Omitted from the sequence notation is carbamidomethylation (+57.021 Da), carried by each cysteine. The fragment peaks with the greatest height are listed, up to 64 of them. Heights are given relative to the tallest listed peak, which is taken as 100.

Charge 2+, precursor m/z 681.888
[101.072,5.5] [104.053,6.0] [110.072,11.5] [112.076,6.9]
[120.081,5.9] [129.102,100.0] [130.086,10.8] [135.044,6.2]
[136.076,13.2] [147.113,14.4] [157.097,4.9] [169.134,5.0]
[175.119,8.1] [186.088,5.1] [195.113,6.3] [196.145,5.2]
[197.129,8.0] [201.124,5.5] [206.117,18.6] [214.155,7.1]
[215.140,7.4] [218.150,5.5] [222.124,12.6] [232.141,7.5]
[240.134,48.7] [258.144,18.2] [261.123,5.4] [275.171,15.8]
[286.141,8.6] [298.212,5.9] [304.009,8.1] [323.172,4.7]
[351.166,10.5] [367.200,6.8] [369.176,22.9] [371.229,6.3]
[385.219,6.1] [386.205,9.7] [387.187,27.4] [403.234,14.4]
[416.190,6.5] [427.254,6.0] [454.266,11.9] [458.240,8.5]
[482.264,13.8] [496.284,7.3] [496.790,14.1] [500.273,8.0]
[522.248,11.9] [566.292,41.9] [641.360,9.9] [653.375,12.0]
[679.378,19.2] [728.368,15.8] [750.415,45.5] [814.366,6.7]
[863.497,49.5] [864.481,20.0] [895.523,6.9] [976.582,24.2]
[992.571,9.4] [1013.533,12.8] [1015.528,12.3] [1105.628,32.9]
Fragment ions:
101.072	Q immonium
129.102	y1-H2O
130.086	y1-NH3
136.076	Y immonium
147.113	y1
186.088	internal QG
201.124	y2-NH3
218.150	y2
240.134	b2-H2O
258.144	b2
275.171	y3
298.212	internal ILA
367.200	y7-NH3^2
369.176	b3-H2O
371.229	internal KEI
385.219	y4-H2O
386.205	y4-NH3
387.187	b3
403.234	y4
427.254	internal EILA
482.264	b4-H2O
500.273	b4
566.292	y5
679.378	y6
750.415	y7
863.497	y8
976.582	y9
1105.628	y10
Best hit: EKEILAIYQGAK
Confidence in the match: confident, 99%
Modified residues: none; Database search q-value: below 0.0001; Protein: ATP-dependent metallopeptidase HflB (ftsH_1, A0AAI8MNX5); Taxon: Helicobacter cinaedi; Order taken from the database: E1-K2

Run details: Species: Helicobacter cinaedi CCUG 18818 = ATCC BAA-847. Proteome of Helicobacter cinaedi strain BAA-847 was profiled under standard culture conditions and after 24 h infection of M1-type macrophages derived from donor blood, to find proteins linked to pathogenicity and foam cell formation. Sample details: strain: ATCC BAA-847. Enzymatic digestion was performed using trypsin. The instrument used was Q Exactive HF.